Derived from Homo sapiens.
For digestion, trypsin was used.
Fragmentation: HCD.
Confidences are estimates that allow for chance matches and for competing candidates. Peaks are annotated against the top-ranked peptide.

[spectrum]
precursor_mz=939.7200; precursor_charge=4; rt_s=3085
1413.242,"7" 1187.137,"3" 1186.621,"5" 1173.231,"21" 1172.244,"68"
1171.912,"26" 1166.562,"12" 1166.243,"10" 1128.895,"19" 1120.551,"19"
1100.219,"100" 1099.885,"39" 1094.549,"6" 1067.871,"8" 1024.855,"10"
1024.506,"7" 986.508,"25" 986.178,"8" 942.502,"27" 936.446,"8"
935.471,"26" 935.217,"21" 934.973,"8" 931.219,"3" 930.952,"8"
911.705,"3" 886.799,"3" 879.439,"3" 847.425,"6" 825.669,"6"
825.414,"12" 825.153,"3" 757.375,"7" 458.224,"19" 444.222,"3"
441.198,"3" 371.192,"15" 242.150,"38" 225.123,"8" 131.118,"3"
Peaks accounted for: y4 = 444.222; y26^2+ = 1413.242; y26^3+ = 942.502; y27^3+ = 986.178; y28^3+ = 1024.506; y30^3+ = 1099.885; y31^3+ = 1128.895; y32^3+ = 1171.912; b2 = 242.150; b3 = 371.192; b4 = 458.224; y15-NH3^2+ = 847.425; b2-NH3 = 225.123; b4-NH3 = 441.198; p-H2O^4+ = 934.973; p-NH3^4+ = 935.217; p-NH3^4+ isotope = 935.471; y27^3+ isotope = 986.508; y30^3+ isotope = 1100.219; y32^3+ isotope = 1172.244
Candidate sequences:
1. LQESPEDMPAGQTPHTVILFAHNDLVDKVQPGDR at M+1 (60%)
Observed mass: 3754.851 Da (M+1 peak)